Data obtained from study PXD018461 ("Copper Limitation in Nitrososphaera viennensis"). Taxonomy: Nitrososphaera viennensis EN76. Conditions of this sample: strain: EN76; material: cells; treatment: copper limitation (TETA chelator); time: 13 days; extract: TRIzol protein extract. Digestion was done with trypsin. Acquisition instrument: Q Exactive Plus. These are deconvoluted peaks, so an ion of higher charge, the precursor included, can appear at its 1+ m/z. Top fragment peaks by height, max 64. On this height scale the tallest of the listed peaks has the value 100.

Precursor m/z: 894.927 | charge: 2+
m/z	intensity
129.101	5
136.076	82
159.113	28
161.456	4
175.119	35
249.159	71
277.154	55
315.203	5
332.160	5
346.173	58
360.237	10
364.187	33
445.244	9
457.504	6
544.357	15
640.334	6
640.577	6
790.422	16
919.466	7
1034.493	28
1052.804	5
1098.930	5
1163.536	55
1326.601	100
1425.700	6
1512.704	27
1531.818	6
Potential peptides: {"YLSVYEDEMDLAGKR": "secure, 99%"}
Mods: none
Calculated mass: 1787.8400 Da
Share of listed intensity explained: 87%
Bond coverage: 10 of 14
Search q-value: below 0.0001
Stretches of unproven order: Y1-L2, M9-D10, L11-A12, G13-K14
Matched peaks: y1 175.119, y3 360.237, y5 544.357, y7 790.422, y8 919.466, y9 1034.493, y10 1163.536, y11 1326.601, y13 1512.704, b2 277.154, b3 364.187, b3-H2O 346.173, b4-H2O 445.244, a2 249.159, Imm-Y 136.076